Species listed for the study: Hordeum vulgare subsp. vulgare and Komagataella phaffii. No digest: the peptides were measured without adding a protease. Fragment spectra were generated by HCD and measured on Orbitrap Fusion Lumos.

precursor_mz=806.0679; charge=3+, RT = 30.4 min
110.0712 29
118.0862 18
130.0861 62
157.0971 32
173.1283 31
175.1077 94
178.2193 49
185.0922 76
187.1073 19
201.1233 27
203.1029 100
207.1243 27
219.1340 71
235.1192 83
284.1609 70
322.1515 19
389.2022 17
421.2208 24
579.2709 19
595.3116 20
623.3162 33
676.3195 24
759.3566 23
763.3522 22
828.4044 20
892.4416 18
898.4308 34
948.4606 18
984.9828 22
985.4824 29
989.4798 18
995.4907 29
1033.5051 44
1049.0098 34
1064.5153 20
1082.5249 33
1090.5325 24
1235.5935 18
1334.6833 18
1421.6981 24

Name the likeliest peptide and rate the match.
* TTVSPHPGQQTTVSPHQGQQTTV: very strong

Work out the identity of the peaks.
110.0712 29 Imm-H
118.0862 18 y1
130.0861 62 unknown
157.0971 32 unknown
173.1283 31 unknown
175.1077 94 a2
178.2193 49 unknown
185.0922 76 b2-H2O
187.1073 19 internal VS
201.1233 27 y2-H2O
203.1029 100 b2
207.1243 27 internal PH-CO
219.1340 71 y2
235.1192 83 internal PH
284.1609 70 b3-H2O
322.1515 19 internal SPH
389.2022 17 b4
421.2208 24 internal VSPH
579.2709 19 unknown
595.3116 20 unknown
623.3162 33 b6
676.3195 24 internal PHQGQQ
759.3566 23 unknown
763.3522 22 unknown
828.4044 20 b16 2+
892.4416 18 b17 2+
898.4308 34 y8
948.4606 18 unknown
984.9828 22 b19 2+
985.4824 29 b19 2+ isotope
989.4798 18 unknown
995.4907 29 y9
1033.5051 44 b10
1049.0098 34 b20 2+
1064.5153 20 y10-H2O
1082.5249 33 y10
1090.5325 24 b21-H2O 2+
1235.5935 18 b12
1334.6833 18 b13
1421.6981 24 b14

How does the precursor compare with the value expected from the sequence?
The calculated value is m/z 806.0666, and the resulting error is +1.7 ppm.

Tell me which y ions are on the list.
y1, y2, y8, y9 and y10.

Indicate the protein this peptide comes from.
D hordein (A0A8I6WKF6, Hordeum vulgare), residues 597 to 619; it is shared, with other genes numbering 2.